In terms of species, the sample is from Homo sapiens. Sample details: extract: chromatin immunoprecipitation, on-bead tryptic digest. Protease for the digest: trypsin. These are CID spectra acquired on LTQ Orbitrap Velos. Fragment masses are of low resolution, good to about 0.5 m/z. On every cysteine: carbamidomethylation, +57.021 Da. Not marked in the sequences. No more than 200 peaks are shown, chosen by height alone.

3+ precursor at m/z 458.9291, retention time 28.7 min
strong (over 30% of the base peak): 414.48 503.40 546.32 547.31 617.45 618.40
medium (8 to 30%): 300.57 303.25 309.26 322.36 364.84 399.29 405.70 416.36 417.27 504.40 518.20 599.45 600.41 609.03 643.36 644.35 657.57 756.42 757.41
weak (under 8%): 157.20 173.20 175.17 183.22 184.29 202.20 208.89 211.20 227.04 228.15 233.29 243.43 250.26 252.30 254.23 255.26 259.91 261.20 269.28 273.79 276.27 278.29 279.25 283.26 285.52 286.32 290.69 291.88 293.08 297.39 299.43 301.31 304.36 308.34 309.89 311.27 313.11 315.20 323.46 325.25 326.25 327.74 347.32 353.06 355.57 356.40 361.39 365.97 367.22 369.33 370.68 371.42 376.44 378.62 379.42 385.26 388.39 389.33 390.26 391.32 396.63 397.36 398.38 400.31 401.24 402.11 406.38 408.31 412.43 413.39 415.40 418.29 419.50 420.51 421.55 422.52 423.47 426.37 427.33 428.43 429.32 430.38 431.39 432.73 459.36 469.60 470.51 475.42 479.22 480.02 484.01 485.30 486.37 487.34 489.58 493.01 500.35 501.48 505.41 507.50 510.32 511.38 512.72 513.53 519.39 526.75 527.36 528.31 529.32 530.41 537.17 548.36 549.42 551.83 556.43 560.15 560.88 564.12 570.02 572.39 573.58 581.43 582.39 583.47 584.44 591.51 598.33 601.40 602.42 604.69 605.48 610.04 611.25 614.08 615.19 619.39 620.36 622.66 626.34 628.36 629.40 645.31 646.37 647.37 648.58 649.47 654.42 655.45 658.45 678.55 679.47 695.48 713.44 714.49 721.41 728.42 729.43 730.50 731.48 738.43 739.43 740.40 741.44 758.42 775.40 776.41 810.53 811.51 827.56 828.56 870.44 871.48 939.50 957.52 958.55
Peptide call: AARAPPPPAAGSRR (0.40); or YQLIVNPRGWK with an M+1 precursor (0.15); or another sequence or form (0.45)
Different peptides fit this precursor.
Neutral mass: 1373.765 Da
Fragment ions for the leading candidate: y6 at 617.45, y5 at 546.32, y10++ at 503.40, y6 iso1 at 618.40, y5 iso1 at 547.31, b7-H2O or y13-H2O++ at 643.36, y6-NH3 at 600.41, b7-H2O++ at 322.36, y6-H2O at 599.45, y6++ at 309.26, y6-NH3 iso1 at 601.40, y1 at 175.17